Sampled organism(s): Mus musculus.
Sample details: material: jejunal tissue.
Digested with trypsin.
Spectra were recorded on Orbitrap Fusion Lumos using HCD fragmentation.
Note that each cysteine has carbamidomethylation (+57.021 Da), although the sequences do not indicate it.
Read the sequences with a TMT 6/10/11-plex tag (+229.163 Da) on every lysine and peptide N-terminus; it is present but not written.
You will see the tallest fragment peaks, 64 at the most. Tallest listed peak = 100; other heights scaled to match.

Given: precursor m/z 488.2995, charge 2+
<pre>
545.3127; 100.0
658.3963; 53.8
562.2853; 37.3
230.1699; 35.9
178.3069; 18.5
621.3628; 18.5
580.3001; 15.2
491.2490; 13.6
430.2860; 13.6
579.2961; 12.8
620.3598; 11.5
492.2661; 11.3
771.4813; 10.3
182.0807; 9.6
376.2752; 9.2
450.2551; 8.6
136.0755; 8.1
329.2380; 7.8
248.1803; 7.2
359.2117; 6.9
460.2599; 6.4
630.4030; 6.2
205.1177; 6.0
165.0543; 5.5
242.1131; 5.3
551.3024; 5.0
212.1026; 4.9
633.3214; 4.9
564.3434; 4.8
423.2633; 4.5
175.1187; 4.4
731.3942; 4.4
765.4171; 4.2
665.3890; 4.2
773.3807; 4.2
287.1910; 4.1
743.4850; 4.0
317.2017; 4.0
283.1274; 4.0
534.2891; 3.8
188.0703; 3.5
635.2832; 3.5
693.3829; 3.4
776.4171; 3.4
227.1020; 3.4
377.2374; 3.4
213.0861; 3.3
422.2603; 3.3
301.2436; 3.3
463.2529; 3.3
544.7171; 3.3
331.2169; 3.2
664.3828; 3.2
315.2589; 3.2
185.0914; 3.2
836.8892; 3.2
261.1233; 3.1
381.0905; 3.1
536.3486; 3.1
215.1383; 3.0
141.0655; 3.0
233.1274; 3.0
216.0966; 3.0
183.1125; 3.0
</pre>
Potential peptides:
1. VTDIIVS (0.80)
Observed mass: 974.584 Da
Interpreted peaks:
<pre>
545.3127; 100.0 b3
658.3963; 53.8 b4
562.2853; 37.3 none
230.1699; 35.9 whole tag
178.3069; 18.5 none
621.3628; 18.5 none
580.3001; 15.2 none
491.2490; 13.6 none
430.2860; 13.6 b2
579.2961; 12.8 none
620.3598; 11.5 none
492.2661; 11.3 none
771.4813; 10.3 b5
182.0807; 9.6 none
376.2752; 9.2 none
450.2551; 8.6 none
136.0755; 8.1 none
329.2380; 7.8 b1
248.1803; 7.2 none
359.2117; 6.9 none
460.2599; 6.4 none
630.4030; 6.2 a4
205.1177; 6.0 y2
165.0543; 5.5 none
242.1131; 5.3 none
551.3024; 5.0 none
212.1026; 4.9 none
633.3214; 4.9 none
564.3434; 4.8 none
423.2633; 4.5 none
175.1187; 4.4 none
731.3942; 4.4 none
765.4171; 4.2 none
665.3890; 4.2 none
773.3807; 4.2 none
287.1910; 4.1 none
743.4850; 4.0 a5
317.2017; 4.0 none
283.1274; 4.0 none
534.2891; 3.8 none
188.0703; 3.5 none
635.2832; 3.5 none
693.3829; 3.4 none
776.4171; 3.4 none
227.1020; 3.4 none
377.2374; 3.4 none
213.0861; 3.3 none
422.2603; 3.3 none
301.2436; 3.3 a1
463.2529; 3.3 none
544.7171; 3.3 none
331.2169; 3.2 none
664.3828; 3.2 none
315.2589; 3.2 none
185.0914; 3.2 none
836.8892; 3.2 none
261.1233; 3.1 none
381.0905; 3.1 none
536.3486; 3.1 none
215.1383; 3.0 none
141.0655; 3.0 none
233.1274; 3.0 none
216.0966; 3.0 none
183.1125; 3.0 none
</pre>